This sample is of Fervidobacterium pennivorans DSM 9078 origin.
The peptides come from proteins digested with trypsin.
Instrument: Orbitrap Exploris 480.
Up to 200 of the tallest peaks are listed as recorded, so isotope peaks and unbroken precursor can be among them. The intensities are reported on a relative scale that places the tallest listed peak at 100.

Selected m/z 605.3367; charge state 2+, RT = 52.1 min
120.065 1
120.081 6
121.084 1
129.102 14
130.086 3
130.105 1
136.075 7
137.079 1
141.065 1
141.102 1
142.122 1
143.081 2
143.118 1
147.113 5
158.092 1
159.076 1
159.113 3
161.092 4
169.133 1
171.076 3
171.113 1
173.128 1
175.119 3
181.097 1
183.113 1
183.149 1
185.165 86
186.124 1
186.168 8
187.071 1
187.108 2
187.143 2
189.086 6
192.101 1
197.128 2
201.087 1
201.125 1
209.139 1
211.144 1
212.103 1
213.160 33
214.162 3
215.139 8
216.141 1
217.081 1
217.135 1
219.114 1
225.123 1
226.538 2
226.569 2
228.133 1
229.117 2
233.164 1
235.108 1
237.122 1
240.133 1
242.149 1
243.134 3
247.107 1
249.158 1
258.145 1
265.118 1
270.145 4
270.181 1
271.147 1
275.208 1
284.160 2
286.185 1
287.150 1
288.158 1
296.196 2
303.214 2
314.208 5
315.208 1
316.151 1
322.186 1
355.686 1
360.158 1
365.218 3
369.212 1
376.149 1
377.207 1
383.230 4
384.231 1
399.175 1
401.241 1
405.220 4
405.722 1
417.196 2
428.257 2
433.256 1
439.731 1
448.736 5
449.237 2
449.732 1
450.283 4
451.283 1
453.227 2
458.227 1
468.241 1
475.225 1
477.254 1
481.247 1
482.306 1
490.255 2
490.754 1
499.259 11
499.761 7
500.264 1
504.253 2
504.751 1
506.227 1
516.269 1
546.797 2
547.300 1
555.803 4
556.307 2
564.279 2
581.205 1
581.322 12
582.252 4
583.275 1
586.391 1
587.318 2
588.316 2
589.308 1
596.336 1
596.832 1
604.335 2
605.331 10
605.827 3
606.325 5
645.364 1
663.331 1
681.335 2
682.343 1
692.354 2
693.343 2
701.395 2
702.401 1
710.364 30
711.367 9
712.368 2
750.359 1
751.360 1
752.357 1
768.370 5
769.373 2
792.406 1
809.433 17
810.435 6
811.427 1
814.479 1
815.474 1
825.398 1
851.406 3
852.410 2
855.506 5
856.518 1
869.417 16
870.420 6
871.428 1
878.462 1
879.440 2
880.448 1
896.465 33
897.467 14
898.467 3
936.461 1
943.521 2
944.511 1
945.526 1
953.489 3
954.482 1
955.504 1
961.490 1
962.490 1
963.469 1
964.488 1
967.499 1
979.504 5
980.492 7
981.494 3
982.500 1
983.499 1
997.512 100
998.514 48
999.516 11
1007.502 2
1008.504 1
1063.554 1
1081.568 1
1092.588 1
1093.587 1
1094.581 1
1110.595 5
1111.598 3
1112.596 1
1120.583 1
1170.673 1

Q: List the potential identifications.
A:
1) VITSVEMFRK (0.99)

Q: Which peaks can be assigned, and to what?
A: y1 at 147.113 | y2 at 303.214 | y3 at 450.283 | y4 at 581.322 | y5 at 710.364 | y5^2 at 355.686 | y6 at 809.433 | y6^2 at 405.220 | y7 at 896.465 | y7^2 at 448.736 | y8 at 997.512 | y8^2 at 499.259 | y9 at 1110.595 | y9^2 at 555.803 | b2 at 213.160 | b3 at 314.208 | b4 at 401.241 | b9 at 1063.554 | y1-18 at 129.102 | y1-17 at 130.086 | y2-17 at 286.185 | y3-17 at 433.256 | y5-18 at 692.354 | y5-17 at 693.343 | y6-17 at 792.406 | y7-18 at 878.462 | y7-17 at 879.440 | y7-18^2 at 439.731 | y8-18 at 979.504 | y8-17 at 980.492 | y8-18^2 at 490.255 | y9-18 at 1092.588 | y9-18^2 at 546.797 | b3-18 at 296.196 | b4-18 at 383.230 | a2 at 185.165 | prec-18^2 at 596.336 | prec^2 at 605.331 | internal SV-28 at 159.113 | internal TS-28 at 161.092 | internal TS-18 at 171.076 | internal SV at 187.108 | internal IT-28 at 187.143 | internal TS at 189.086 | internal IT-18 at 197.128 | internal VE-28 at 201.125 | internal IT at 215.139 | internal VE at 229.117 | internal SVE at 316.151 | internal VEM at 360.158 | internal TSVE at 417.196 | imm(F) at 120.081 | imm(F) 13C at 121.084 | y1-18 13C at 130.105 | a2 13C at 186.168 | b2 13C at 214.162 | internal IT 13C at 216.141 | b3 13C at 315.208 | b4-18 13C at 384.231 | y6^2 13C at 405.722 | y7^2 13C at 449.237 | y3 13C at 451.283 | y8-18^2 13C at 490.754 | y8^2 13C at 499.761 | y8^2 13C2 at 500.264 | y9-18^2 13C at 547.300 | y9^2 13C at 556.307 | prec^2 13C at 605.827 | y5 13C at 711.367 | y5 13C2 at 712.368 | y6 13C at 810.435 | y7-17 13C at 880.448 | y7 13C at 897.467 | y7 13C2 at 898.467 | y8-17 13C at 981.494 | y8-17 13C2 at 982.500 | y8-17 13C3 at 983.499 | y8 13C at 998.514 | y8 13C2 at 999.516 | y9-18 13C at 1093.587 | y9-18 13C2 at 1094.581 | y9 13C at 1111.598 | y9 13C2 at 1112.596

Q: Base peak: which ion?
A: That peak, m/z 997.512, is y8: the last 8 residues (TSVEMFRK), charge 1+.

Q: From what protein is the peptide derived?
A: Elongation factor Tu (tuf, H9UD99), residues 259 to 268.

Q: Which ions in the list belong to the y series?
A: y1, y2, y3, y4, y5, y6, y7, y8 and y9.